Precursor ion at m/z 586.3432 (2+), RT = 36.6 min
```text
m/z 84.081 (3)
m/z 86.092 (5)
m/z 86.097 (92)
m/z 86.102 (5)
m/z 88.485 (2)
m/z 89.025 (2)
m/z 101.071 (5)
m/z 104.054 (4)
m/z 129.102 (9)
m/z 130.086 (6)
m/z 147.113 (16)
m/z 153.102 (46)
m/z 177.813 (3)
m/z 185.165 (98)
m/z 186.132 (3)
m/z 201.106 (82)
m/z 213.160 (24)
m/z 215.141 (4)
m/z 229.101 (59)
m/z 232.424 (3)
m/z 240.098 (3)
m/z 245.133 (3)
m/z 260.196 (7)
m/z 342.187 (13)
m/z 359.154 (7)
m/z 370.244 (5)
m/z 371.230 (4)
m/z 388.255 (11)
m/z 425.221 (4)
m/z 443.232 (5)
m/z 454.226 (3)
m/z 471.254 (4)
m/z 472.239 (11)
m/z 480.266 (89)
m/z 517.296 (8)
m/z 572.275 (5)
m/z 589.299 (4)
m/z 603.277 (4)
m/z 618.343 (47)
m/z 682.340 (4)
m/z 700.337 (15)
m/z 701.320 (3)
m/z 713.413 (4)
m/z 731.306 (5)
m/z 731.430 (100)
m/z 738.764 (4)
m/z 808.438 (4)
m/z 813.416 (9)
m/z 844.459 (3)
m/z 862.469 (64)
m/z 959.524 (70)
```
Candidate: IVPMLTEQLK
Certainty: very high, 99%
Not ruled out: none found
Bonds covered: 8 of 9
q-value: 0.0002
Order taken from the database: I1-V2
Labelled peaks:
```text
m/z 84.081 (3) "immonium K-17"
m/z 86.092 (5) "unassigned"
m/z 86.097 (92) "immonium L/I"
m/z 86.102 (5) "unassigned"
m/z 88.485 (2) "unassigned"
m/z 89.025 (2) "unassigned"
m/z 101.071 (5) "immonium Q"
m/z 104.054 (4) "immonium M"
m/z 129.102 (9) "y1-18"
m/z 130.086 (6) "y1-17"
m/z 147.113 (16) "y1"
m/z 153.102 (46) "unassigned"
m/z 177.813 (3) "unassigned"
m/z 185.165 (98) "a2"
m/z 186.132 (3) "unassigned"
m/z 201.106 (82) "internal PM-28"
m/z 213.160 (24) "b2"
m/z 215.141 (4) "internal LT"
m/z 229.101 (59) "internal PM"
m/z 232.424 (3) "unassigned"
m/z 240.098 (3) "unassigned"
m/z 245.133 (3) "internal ML"
m/z 260.196 (7) "y2"
m/z 342.187 (13) "internal PML"
m/z 359.154 (7) "internal TEQ"
m/z 370.244 (5) "y3-18"
m/z 371.230 (4) "y3-17"
m/z 388.255 (11) "y3"
m/z 425.221 (4) "unassigned"
m/z 443.232 (5) "internal PMLT"
m/z 454.226 (3) "unassigned"
m/z 471.254 (4) "unassigned"
m/z 472.239 (11) "internal LTEQ"
m/z 480.266 (89) "y8^2"
m/z 517.296 (8) "y4"
m/z 572.275 (5) "internal PMLTE"
m/z 589.299 (4) "unassigned"
m/z 603.277 (4) "unassigned"
m/z 618.343 (47) "y5"
m/z 682.340 (4) "unassigned"
m/z 700.337 (15) "internal PMLTEQ"
m/z 701.320 (3) "unassigned"
m/z 713.413 (4) "y6-18"
m/z 731.306 (5) "unassigned"
m/z 731.430 (100) "y6"
m/z 738.764 (4) "unassigned"
m/z 808.438 (4) "unassigned"
m/z 813.416 (9) "unassigned"
m/z 844.459 (3) "y7-18"
m/z 862.469 (64) "y7"
m/z 959.524 (70) "y8"
```

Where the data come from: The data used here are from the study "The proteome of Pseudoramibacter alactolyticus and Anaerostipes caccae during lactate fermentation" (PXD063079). The study's record names Anaerostipes caccae and Pseudoramibacter alactolyticus. The sample: material: cells; time: mid-exponential phase. Enzyme used for proteolysis: trypsin. Note that the data were acquired on Q Exactive with HCD fragmentation.